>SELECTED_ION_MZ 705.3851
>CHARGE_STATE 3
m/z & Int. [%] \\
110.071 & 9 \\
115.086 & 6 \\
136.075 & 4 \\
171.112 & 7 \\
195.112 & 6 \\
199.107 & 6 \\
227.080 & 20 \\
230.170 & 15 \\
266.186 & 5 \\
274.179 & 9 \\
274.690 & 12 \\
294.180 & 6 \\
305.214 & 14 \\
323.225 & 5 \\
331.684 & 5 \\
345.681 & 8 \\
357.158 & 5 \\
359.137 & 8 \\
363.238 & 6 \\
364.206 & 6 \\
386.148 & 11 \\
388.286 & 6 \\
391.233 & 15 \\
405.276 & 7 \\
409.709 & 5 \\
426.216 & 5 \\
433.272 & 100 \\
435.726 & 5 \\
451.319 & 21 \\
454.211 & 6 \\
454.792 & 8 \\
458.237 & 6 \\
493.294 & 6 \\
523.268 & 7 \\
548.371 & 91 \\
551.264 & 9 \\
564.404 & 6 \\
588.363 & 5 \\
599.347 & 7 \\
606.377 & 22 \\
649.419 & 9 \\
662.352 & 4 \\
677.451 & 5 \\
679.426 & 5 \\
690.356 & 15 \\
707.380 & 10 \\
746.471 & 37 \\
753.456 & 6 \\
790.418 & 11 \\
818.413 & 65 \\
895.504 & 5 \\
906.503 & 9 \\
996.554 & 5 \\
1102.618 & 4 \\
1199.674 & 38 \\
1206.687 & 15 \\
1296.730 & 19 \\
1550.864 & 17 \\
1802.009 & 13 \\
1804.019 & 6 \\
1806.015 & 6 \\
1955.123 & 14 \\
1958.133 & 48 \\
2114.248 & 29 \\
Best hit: (+304.21)-QPC(+57.02)QPPPVC(+57.02)PTPK(+304.21)
Conf.: 99%
Formula: C81[13C]14H154N20[15N]4O25S2
Calculated mass: 2113.1309 Da
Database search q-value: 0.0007
Measured neutral mass: 2113.133 Da
Fragment matches:
171.112: internal-PT-28
195.112: internal-PP
199.107: internal-PT
274.690: y2^2
294.180: internal-PPV
305.214: intact tag
357.158: internal-PVC(+57.02)
359.137: internal-C(+57.02)PT
386.148: internal-PC(+57.02)Q
391.233: internal-PPPV
405.276: a1
433.272: b1
451.319: y1
454.211: internal-PPVC(+57.02)
548.371: y2
551.264: internal-PPPVC(+57.02)
649.419: y3
690.356: b3
746.471: y4
790.418: a4
818.413: b4
906.503: y5
1102.618: y7
1199.674: y8
1296.730: y9

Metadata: The analysed material came from Rattus norvegicus. Antibody-directed photo-proximity biotinylation in live neurons, streptavidin enrichment, digestion, TMT labelling and fractionation; nanoLC C18 120 min gradient on Orbitrap Exploris 480 with FAIMS (-50/-57/-64 V), positive DDA, HCD. Sample details: material: primary neurons. The peptides come from proteins digested with trypsin. The instrument was Orbitrap Exploris 480. The software merged each recognised isotope cluster into one peak at charge 1.